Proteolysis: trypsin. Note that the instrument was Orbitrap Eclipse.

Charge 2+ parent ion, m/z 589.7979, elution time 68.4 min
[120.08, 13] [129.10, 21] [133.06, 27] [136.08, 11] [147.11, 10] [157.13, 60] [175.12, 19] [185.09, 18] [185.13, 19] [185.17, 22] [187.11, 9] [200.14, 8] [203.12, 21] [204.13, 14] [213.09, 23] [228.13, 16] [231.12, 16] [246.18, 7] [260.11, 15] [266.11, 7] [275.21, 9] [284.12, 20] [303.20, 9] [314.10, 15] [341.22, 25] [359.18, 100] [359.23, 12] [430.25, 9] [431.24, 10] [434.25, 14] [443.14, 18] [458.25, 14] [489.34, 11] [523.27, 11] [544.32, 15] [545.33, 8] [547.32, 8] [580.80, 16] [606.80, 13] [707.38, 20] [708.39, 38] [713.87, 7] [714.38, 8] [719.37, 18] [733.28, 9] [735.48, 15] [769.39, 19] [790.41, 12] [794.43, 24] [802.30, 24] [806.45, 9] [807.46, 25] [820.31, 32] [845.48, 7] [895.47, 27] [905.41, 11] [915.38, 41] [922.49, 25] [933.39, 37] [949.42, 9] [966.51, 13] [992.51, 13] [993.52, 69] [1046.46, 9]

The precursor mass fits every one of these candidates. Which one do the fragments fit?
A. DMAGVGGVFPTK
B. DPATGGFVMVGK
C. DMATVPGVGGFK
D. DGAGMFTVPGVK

Choice B, DPATGGFVMVGK. Matched ions (b and y): 2 for A, 9 for B, 2 for C and 3 for D.

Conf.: 99%
Fragment matches: 147.11 [y1]; 204.13 [y2]; 303.20 [y3]; 434.25 [y4]; 794.43 [y8]; 895.47 [y9]; 966.51 [y10]; 213.09 [b2]; 284.12 [b3]; 129.10 [y1-H2O]; 187.11 [y2-NH3]; 523.27 [y11-H2O²⁺]; 266.11 [b3-H2O]; 185.09 [a2]; 580.80 [precursor-H2O²⁺]; 120.08 [immonium F]
Further peaks fit a co-eluting peptide: AIADVYLANAR, charge 2, m/z 588.82; its peaks: 175.12 [y1]; 185.13 [b2]; 431.24 [y4]; 544.32 [y5]; 707.38 [y6]; 806.45 [y7]